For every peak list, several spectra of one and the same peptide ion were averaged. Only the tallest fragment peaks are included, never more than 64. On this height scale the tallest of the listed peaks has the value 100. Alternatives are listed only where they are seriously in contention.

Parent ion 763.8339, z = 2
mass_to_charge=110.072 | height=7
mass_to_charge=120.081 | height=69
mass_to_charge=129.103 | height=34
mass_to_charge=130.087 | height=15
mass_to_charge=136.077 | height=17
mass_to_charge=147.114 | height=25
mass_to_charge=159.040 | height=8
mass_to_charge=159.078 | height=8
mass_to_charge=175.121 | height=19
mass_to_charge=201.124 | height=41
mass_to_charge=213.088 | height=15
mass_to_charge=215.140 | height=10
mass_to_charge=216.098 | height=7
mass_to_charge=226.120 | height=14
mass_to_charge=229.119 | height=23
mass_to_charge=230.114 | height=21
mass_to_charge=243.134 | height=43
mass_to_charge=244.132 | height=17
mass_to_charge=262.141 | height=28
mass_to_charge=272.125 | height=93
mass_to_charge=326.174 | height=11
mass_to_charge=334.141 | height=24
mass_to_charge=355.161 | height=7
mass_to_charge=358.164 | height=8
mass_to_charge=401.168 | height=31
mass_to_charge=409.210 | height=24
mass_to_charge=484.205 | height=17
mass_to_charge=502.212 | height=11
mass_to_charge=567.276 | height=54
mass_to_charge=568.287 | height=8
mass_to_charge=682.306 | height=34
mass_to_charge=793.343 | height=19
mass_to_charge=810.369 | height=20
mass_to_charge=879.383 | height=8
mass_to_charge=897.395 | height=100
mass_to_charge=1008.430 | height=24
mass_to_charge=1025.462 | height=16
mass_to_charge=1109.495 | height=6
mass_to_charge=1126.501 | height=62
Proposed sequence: (carb)-DLETQSQDGTFDK
Confidence: confident
Lower-ranked matches: nothing close
Modified residues: carbamylation on the N-terminus
Chemical formula: C62H95N17O28
Monoisotopic mass: 1525.6532 Da
Matched intensity: 81%
Bonds covered: 11 of 12
Protein match: Small ribosomal subunit protein uS2 (rpsB, P0A7V0)
Location: 116-128
Organism: Escherichia coli
Order not fixed by the main ion series: G9-T10
Identified fragments:
897.395 y8
272.125 b2
120.081 F immonium
1126.501 y10
567.276 y5
243.134 internal LE
129.103 y1-H2O
682.306 y6
401.168 b3
262.141 y2
147.114 y1
1008.430 y9-NH3
409.210 y3
230.114 internal TQ
810.369 y7
793.343 y7-NH3
484.205 b4-H2O
244.132 a2
1025.462 y9
130.087 y1-NH3
502.212 b4
215.140 internal LE-CO
159.040 b1
159.078 internal GT
568.287 y5 M+1
879.383 y8-H2O
216.098 internal QS
1109.495 y10-NH3

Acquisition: Biological source: Escherichia coli. Peptide fragmentation: HCD.